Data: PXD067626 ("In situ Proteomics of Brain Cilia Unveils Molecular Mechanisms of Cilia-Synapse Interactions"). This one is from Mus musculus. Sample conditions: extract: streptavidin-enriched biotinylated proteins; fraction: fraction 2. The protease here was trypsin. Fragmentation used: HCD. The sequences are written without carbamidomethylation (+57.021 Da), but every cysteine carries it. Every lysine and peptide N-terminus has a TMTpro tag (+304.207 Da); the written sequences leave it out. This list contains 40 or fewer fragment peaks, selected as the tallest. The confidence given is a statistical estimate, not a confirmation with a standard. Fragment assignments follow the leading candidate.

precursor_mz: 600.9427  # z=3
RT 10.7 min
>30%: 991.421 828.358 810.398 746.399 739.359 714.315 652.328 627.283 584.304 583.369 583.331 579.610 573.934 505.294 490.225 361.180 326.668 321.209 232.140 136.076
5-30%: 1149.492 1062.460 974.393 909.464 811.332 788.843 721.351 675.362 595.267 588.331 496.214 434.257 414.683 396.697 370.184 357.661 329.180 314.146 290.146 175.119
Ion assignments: 136.076 [immonium Y], 175.119 [y1], 232.140 [y2], 314.146 [y5²⁺], 357.661 [y6²⁺], 361.180 [y3], 414.683 [y7²⁺], 434.257 [b1], 490.225 [y4], 496.214 [y8²⁺], 505.294 [b2], 579.610 [p-CH4SO³⁺], 588.331 [b3-CH4SO], 595.267 [p-NH3³⁺], 627.283 [y5], 652.328 [b3], 675.362 [b4-CH4SO], 714.315 [y6], 721.351 [b4-H2O], 739.359 [b4], 746.399 [b5-CH4SO], 810.398 [b5], 811.332 [y7-NH3], 828.358 [y7], 909.464 [b6-CH4SO], 974.393 [y8-NH3], 991.421 [y8], 1062.460 [y9], 1149.492 [y10]
Best match: EAM(ox)SAYNSHEEGR 0.99
Theoretical neutral mass: 1799.8069 Da
Error: -0.4 ppm
Matched intensity: 77%
Bond coverage: 12 of 12
Residues the ladder does not order: none